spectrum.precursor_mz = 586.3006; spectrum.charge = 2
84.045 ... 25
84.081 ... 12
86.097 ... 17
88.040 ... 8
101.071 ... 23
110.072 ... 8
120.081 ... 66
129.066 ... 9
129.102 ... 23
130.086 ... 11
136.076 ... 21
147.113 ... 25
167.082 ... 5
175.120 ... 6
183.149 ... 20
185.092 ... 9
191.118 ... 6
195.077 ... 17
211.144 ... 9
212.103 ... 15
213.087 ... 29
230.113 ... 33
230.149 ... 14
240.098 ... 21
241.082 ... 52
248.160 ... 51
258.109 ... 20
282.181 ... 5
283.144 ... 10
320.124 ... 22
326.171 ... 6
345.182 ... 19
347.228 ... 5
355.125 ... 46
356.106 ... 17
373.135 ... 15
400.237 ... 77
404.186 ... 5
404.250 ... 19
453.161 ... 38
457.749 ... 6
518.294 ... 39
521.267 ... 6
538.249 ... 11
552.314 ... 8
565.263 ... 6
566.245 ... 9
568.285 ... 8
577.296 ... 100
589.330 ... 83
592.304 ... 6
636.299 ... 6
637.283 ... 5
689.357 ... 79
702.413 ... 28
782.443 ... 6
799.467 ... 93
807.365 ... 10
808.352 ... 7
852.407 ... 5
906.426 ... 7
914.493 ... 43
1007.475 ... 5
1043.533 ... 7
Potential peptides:
#1 QEDPLANGVTK (very strong, 99%)
Calculated monoisotopic mass: 1170.5881 Da
Error: -1.2 ppm
Intensity explained: 77%
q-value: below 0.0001
Protein match: Polymer-forming cytoskeletal protein (Pden_4474, A1BAJ4)
Position in protein: 141-151
Species: Paracoccus denitrificans
Measured neutral mass: 1170.587 Da
Residues the ladder does not order: none
Assignments: 577.30 -> p-H2O 2+; 799.47 -> y8; 589.33 -> y6; 400.24 -> y8 2+; 241.08 -> b2-NH3; 248.16 -> y2; 355.13 -> b3-H2O; 914.49 -> y9; 518.29 -> y5; 453.16 -> b4-NH3; 230.11 -> a2; 213.09 -> int. DP; 702.41 -> y7; 147.11 -> y1; 84.05 -> imm E-H2O; 101.07 -> a1; 129.10 -> y1-H2O; 240.10 -> b2-H2O; 258.11 -> b2; 183.15 -> int. PL-CO; 404.25 -> y4; 86.10 -> imm L/I; 356.11 -> b3-NH3; 373.14 -> b3; 230.15 -> y2-H2O; 84.08 -> imm K-NH3; 130.09 -> y1-NH3; 807.37 -> b8-H2O; 185.09 -> int. DP-CO; 211.14 -> int. PL; 566.25 -> b5-NH3; 88.04 -> imm D; 552.31 -> int. PLANGV; 906.43 -> b9-H2O; 808.35 -> b8-NH3; 1043.53 -> y10; 565.26 -> b5-H2O; 457.75 -> y9 2+; 636.30 -> b6-H2O; 782.44 -> y8-NH3; 326.17 -> int. DPL; 282.18 -> int. PLA; 637.28 -> b6-NH3; 347.23 -> y3; 1007.48 -> b10-H2O

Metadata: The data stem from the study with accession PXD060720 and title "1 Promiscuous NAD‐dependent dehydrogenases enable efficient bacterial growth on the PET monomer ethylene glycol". Source organism: Paracoccus denitrificans SD1. Sample details: material: cells. The digest was prepared with trypsin. Spectra were recorded on Orbitrap Exploris 480 using HCD fragmentation.